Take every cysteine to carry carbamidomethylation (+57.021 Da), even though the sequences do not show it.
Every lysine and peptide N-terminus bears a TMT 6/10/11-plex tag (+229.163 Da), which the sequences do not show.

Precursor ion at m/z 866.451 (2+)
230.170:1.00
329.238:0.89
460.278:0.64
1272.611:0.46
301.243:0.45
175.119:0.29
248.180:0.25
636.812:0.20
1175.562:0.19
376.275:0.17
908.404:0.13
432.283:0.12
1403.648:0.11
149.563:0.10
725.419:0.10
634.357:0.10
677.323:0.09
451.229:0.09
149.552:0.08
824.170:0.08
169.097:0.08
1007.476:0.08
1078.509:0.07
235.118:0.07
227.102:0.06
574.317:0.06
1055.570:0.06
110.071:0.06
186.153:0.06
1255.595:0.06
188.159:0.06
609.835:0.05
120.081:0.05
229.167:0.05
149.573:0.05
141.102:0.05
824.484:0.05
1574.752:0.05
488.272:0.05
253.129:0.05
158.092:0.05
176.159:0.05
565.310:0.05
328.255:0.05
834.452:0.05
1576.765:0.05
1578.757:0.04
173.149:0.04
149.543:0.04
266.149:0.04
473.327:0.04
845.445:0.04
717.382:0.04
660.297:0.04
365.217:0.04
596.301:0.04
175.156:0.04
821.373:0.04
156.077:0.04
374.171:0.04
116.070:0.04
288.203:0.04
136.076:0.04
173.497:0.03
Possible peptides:
* VMPPAVSGSPEFER [firm, 99%]
Explained intensity: 72%
Cleavages seen: 10 of 13
Observed mass: 1730.887 Da
Residues whose order the peaks leave open: G8-S9, P10-E11, F12-E13
Peak annotations:
cleaved tag 230.170
b1 329.238
b2 460.278
y12 1272.611
a1 301.243
y1 175.119
y12^2+ 636.812
y11 1175.562
y8 908.404
a2 432.283
y13 1403.648
b5 725.419
y5 677.323
y3 451.229
PA internal 169.097
y9 1007.476
y10 1078.509
PE internal 227.102
b9 1055.570
y12-17 1255.595
imm. F 120.081
PA-28 internal 141.102
b6 824.484
y1-17 158.092
PPA internal 266.149
y5-17 660.297
PPAV internal 365.217
y7 821.373
PEF internal 374.171

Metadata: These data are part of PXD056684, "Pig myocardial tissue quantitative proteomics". The biological source of the sample is Sus scrofa domesticus. Sample details: strain: Large White; material: myocardial tissue. Digestion: trypsin. Setup: Orbitrap Fusion, HCD.